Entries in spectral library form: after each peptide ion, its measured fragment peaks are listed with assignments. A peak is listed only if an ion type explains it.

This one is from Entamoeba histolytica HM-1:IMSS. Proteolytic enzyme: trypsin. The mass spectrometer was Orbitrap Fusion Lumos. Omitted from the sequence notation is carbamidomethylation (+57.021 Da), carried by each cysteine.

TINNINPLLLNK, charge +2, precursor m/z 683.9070
147.113: 134 y1
183.149: 31 internal-PL-CO
187.144: 1000 a2
197.129: 29 b2-H2O
200.139: 52 internal-IN-CO
201.098: 38 internal-NN-CO
211.144: 40 internal-PL
212.102: 34 internal-NP
215.139: 238 b2
228.134: 81 internal-IN
229.093: 180 internal-NN
244.129: 37 y2-NH3
261.156: 155 y2
324.228: 66 internal-PLL
325.187: 72 internal-INP
329.182: 71 b3
342.177: 99 internal-INN
374.239: 123 y3
426.198: 58 b4-NH3
437.313: 28 internal-PLLL
438.271: 93 internal-INPL
443.226: 71 b4
456.221: 32 internal-NNIN
487.324: 120 y4
539.282: 36 b5-NH3
551.355: 73 internal-PLLLN
556.309: 46 b5
680.434: 30 y6-NH3
697.461: 359 y6
794.479: 32 y7-NH3
811.503: 279 y7
924.588: 94 y8
1038.629: 79 y9
1135.648: 62 y10-NH3
1152.672: 221 y10
Confidence: 0.99

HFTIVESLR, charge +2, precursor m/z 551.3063
120.081: 422 immonium F
158.092: 156 y1-NH3
175.119: 744 y1
257.140: 547 a2
285.135: 601 b2
375.235: 106 y3
542.301: 124 p-H2O^2
603.346: 139 y5
716.429: 200 y6
799.467: 117 y7-H2O
817.477: 1000 y7
964.545: 701 y8
Confidence: 0.99

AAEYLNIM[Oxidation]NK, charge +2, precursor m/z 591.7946
129.102: 548 y1-H2O
130.086: 170 y1-NH3
136.076: 538 immonium Y
143.081: 1000 b2
147.113: 404 y1
173.092: 87 internal-AE-CO
201.087: 171 internal-AE
228.134: 139 internal-LN
244.129: 79 a3
249.160: 85 internal-YL-CO
261.157: 363 y2
265.119: 298 internal-EY-CO
272.124: 520 b3
277.155: 58 internal-YL
293.113: 124 internal-EY
344.193: 126 y3-CH4SO
364.150: 59 internal-AEY
375.170: 96 internal-NIM[Oxidation]
391.165: 65 y3-NH3
391.199: 90 internal-YLN
407.193: 96 a4
408.191: 455 y3
435.187: 71 b4
457.277: 78 y4-CH4SO
521.275: 252 y4
571.320: 203 y5-CH4SO
618.291: 82 y5-NH3
635.318: 664 y5
684.402: 256 y6-CH4SO
748.402: 550 y6
847.466: 244 y7-CH4SO
911.464: 415 y7
976.509: 112 y8-CH4SO
1022.496: 57 y8-H2O
1040.507: 188 y8
Confidence: 0.99

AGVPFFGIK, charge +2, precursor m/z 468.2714
101.071: 62 a2
120.081: 945 immonium F
129.066: 96 b2
129.102: 266 y1-H2O
130.086: 135 y1-NH3
147.113: 252 y1
171.113: 52 internal-GI
197.128: 54 internal-VP
200.139: 122 a3
217.134: 240 internal-PF-CO
228.134: 117 b3
245.128: 166 internal-PF
260.196: 86 y2
317.218: 143 y3
352.167: 36 internal-FFG
354.708: 505 y6^2
392.196: 81 internal-PFF
449.218: 311 internal-PFFG
464.287: 293 y4
562.303: 109 internal-PFFGI
611.355: 246 y5
708.408: 1000 y6
864.496: 38 y8
Confidence: 0.99

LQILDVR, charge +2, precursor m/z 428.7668
101.071: 55 immonium Q
158.092: 26 y1-NH3
175.119: 117 y1
199.180: 26 internal-IL-CO
214.155: 67 a2
215.102: 21 internal-DV
225.123: 182 b2-NH3
227.175: 18 internal-IL
229.119: 16 internal-LD
242.150: 458 b2
251.653: 26 y4^2
257.161: 35 y2-NH3
274.187: 1000 y2
342.203: 30 internal-ILD
355.235: 37 b3
363.219: 114 y6-H2O^2
372.188: 24 y3-NH3
389.215: 108 y3
502.298: 251 y4
615.382: 779 y5
725.432: 18 y6-H2O
726.414: 195 y6-NH3
743.440: 167 y6
Confidence: 0.99